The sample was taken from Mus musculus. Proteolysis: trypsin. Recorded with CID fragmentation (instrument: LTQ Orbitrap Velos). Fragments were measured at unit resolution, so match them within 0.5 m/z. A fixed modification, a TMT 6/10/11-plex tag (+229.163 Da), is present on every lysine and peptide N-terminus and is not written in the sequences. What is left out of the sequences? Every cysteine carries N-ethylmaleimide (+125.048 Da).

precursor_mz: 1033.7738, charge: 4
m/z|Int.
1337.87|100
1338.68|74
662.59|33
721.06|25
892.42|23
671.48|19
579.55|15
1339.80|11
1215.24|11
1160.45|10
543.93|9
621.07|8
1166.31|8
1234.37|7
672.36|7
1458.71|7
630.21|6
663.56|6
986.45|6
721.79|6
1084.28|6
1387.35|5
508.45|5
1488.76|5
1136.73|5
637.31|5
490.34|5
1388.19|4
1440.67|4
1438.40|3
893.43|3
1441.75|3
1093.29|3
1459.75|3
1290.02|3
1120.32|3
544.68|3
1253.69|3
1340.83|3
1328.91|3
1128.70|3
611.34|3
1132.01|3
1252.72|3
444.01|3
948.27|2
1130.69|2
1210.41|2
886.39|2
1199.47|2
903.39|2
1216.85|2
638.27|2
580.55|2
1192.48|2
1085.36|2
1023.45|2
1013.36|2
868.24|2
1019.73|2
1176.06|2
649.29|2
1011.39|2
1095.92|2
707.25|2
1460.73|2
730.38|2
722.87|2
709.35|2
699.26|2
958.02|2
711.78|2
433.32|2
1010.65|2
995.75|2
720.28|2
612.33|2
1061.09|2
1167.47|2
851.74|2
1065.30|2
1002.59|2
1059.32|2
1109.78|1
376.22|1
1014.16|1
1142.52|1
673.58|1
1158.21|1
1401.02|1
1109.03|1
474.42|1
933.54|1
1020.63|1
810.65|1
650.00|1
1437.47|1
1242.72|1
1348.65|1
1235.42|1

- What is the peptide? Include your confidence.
  MLHFQEAATTVPPMCLLPNSHYEQVMTAFGGK
How sure: high, 99%
Alternatives: none

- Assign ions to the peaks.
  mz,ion
490.34,y3
637.31,y4
1337.87,y21^2+
1387.35,y22^2+
611.34,b3
886.39,b5
508.45,b6^2+
543.93,b7^2+
579.55,b8^2+
1458.71,b11
1215.24,b29^3+
621.07,b9-H2O^2+
671.48,b10-H2O^2+
1440.67,b11-H2O
721.06,b11-H2O^2+
892.42,b14^2+ or y21^3+
638.27,y4 M+1

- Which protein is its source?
  2-hydroxyacyl-CoA lyase 1 (Hacl1, Q9QXE0), residues 500 to 531.

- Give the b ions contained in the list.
  b3, b5, b6, b7, b8, b11 and b29.